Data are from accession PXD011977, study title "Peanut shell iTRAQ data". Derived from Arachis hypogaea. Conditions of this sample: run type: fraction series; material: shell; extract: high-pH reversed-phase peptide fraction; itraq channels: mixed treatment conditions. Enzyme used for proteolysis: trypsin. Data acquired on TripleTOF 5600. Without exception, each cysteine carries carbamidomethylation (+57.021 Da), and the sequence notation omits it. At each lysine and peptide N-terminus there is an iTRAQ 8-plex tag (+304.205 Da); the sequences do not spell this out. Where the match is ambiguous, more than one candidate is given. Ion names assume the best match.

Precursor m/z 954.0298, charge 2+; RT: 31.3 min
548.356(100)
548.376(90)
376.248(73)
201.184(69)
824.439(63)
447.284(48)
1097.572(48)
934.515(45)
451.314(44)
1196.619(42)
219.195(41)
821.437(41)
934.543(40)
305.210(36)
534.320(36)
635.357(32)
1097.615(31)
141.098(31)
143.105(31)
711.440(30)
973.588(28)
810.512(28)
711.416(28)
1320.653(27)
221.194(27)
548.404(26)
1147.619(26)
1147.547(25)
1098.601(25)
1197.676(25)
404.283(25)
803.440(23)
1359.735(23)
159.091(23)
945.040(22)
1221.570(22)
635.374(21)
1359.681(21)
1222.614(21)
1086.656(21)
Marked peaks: 451.314 [y1 +K], 548.376 [y2 +P], 711.440 [y3 +Y], 810.512 [y4 +V], 973.588 [y5 +Y], 1086.656 [y6 +L], 376.248 [b1 +A], 447.284 [b2 +A], 534.320 [b3 +S], 635.374 [b4 +T], 821.437 [b5 +W], 934.543 [b6 +L], 1097.572 [b7 +Y], 1196.619 [b8 +V], 1359.735 [b9 +Y], 803.440 [b5-H2O], 945.040 [prec-H2O++], 159.091 [Imm-W], 305.210 [whole tag]
Possible identities:
  AASTWLYVYPK 99%
PTMs: only the fixed ones; Precursor error: -19.0 ppm; Backbone bonds with an ion: 10 of 10; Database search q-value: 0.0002; Precursor neutral mass: 1906.045 Da; Order not fixed by the main ion series: none